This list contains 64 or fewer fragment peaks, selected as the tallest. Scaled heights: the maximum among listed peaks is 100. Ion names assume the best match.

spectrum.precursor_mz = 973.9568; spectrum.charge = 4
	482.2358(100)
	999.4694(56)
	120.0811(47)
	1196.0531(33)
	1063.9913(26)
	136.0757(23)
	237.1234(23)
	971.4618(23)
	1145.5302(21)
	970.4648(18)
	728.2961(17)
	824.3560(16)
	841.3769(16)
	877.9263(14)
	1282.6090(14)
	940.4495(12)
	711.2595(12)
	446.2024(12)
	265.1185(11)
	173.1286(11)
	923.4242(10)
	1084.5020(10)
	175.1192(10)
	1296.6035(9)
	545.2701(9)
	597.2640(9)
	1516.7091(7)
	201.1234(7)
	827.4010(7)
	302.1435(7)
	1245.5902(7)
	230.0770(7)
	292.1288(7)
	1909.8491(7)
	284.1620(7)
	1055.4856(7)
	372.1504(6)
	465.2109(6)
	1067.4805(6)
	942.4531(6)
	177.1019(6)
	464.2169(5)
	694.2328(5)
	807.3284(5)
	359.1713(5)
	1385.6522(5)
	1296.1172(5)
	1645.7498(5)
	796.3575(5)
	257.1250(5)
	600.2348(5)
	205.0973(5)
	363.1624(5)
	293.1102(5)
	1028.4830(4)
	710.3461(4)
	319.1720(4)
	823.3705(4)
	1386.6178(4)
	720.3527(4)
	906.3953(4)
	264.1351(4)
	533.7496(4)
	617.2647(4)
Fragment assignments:
  120.0811 immonium F
  136.0757 immonium Y
  173.1286 int. TV-CO
  175.1192 y1+
  177.1019 int. GF-CO
  201.1234 int. TV
  205.0973 int. GF
  230.0770 int. ND
  237.1234 int. TY-CO
  257.1250 b3+
  265.1185 int. TY
  292.1288 int. SGF
  302.1435 y3-NH3+
  319.1720 y3+
  372.1504 b4+
  465.2109 y4-NH3+
  482.2358 y4+
  597.2640 y5+
  600.2348 b7+
  710.3461 y6+
  728.2961 b8+
  823.3705 b9-H2O+
  824.3560 b9-NH3+
  827.4010 y14++
  841.3769 b9+
  877.9263 y15++
  923.4242 b10-NH3+
  940.4495 b10+
  942.4531 y16++
  970.4648 y8+
  999.4694 y18++
  1055.4856 y19-NH3++
  1063.9913 y19++
  1067.4805 b12-NH3+
  1084.5020 b12+
  1145.5302 y20++
  1196.0531 y21++
  1245.5902 y22++
  1282.6090 y11+
  1296.1172 y23++
  1385.6522 b15-H2O+
  1386.6178 b15-NH3+
Candidate peptides:
1. AANDGGNQIVSGFATVTYEGGETSQRPSQPYIDYGSR (0.99)
PTMs: none
Molecular formula: C166H250N48O61
Calculated mass: 3891.7936 Da
Share of listed intensity explained: 80%
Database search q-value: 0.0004
From protein: Laccase abr2 (abr2, E9RBR0)
Protein positions: 346-382
Observed mass: 3891.798 Da

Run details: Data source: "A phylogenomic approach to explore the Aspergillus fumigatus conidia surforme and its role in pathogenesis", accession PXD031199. Sample details: material: conidial surface peptides (trypsin shaving); medium: potato dextrose agar. The proteins underwent trypsin digestion. Analysis was carried out on Q Exactive HF.